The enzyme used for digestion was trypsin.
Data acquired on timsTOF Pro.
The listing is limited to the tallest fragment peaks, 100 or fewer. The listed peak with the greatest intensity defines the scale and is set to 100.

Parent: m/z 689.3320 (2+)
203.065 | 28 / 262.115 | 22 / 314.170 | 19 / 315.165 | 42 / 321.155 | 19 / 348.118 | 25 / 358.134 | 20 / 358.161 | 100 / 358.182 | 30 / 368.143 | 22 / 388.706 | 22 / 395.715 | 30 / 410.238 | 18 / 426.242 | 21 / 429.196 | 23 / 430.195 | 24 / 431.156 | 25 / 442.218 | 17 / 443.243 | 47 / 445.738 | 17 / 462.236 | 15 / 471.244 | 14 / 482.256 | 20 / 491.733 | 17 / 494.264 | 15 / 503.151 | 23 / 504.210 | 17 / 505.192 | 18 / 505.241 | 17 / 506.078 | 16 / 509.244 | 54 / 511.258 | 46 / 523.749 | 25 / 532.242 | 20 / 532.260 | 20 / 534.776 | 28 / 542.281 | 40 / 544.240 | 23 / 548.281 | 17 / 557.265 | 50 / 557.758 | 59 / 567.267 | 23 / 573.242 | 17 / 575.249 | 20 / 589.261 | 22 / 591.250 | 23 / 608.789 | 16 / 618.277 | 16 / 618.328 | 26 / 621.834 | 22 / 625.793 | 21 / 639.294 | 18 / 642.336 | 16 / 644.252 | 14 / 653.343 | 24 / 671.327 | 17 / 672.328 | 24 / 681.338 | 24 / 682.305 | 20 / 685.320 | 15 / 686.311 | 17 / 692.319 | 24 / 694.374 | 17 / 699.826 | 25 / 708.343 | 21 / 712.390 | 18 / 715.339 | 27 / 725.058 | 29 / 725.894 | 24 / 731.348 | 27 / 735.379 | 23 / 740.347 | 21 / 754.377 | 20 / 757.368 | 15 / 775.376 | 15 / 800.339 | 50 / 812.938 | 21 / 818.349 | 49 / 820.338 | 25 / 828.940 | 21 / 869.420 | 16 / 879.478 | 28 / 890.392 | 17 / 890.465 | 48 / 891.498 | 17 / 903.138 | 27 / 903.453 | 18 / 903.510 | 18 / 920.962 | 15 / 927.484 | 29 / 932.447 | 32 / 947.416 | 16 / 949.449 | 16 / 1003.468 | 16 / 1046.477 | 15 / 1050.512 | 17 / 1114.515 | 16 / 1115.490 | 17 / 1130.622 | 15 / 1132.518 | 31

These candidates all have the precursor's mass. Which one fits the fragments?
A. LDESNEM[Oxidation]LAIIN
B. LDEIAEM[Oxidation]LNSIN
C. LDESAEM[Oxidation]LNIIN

Option B. The b and y ions that match come to 2 for A, 5 for B and 2 for C.

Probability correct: 99%
Interpreted peaks:
- 358.161: b3
- 471.244: b4
- 542.281: b5
- 671.327: b6
- 1132.518: b10
- 315.165: y3-18
- 430.195: y4-17
- 890.392: y8-17
- 1003.468: y9-17
- 1114.515: b10-18
- 1115.490: b10-17